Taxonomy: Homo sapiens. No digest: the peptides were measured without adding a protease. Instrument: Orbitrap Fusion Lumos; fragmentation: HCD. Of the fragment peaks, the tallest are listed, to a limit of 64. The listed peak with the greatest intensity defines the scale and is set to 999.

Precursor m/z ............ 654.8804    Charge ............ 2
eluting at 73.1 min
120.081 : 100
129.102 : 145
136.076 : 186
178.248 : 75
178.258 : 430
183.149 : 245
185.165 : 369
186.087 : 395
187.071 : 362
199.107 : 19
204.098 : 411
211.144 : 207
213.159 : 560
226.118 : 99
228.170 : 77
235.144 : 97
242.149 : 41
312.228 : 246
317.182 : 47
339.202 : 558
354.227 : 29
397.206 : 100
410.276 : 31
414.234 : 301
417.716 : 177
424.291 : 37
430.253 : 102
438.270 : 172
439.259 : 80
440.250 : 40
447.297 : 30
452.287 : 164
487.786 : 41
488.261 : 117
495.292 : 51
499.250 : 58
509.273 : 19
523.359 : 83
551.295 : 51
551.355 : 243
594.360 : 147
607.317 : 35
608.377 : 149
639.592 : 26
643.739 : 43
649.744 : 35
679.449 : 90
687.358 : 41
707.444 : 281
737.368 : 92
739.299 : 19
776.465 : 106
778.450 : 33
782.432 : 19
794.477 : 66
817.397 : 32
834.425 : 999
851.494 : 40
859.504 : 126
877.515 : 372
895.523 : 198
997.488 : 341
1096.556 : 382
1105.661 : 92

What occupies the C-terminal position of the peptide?
Glycine, symbol G.

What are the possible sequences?
LPQLVGVSTPLQG, 0.99

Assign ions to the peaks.
- b(3), 339.20
- y(2), 204.10
- y(2)-H2O, 186.09
- b(9)-H2O, 877.52
- y(2)-NH3, 187.07
- y(4), 414.23
- b(7), 707.44
- a(2), 183.15
- b(5), 551.36
- b(2), 211.14
- b(9), 895.52
- PQLV internal, 438.27
- b(4), 452.29
- b(6), 608.38
- PQLVGV internal, 594.36
- b(8)-H2O, 776.47
- y(4)-NH3, 397.21
- b(11), 1105.66
- a(7), 679.45
- a(5), 523.36
- b(8), 794.48
- PQLVG internal, 495.29
- y(3), 317.18
- TPLQ internal, 440.25
- a(4), 424.29

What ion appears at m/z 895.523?
m/z 895.523, ion b(9), the first 9 residues (LPQLVGVST), charge 1+.

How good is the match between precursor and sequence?
Against the calculated m/z of 654.8797, the error is +1.0 ppm.

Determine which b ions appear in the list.
b2, b3, b4, b5, b6, b7, b8, b9 and b11.

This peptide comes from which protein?
Beta-1,4-galactosyltransferase 1 (B4GALT1, P15291), residues 50 to 62.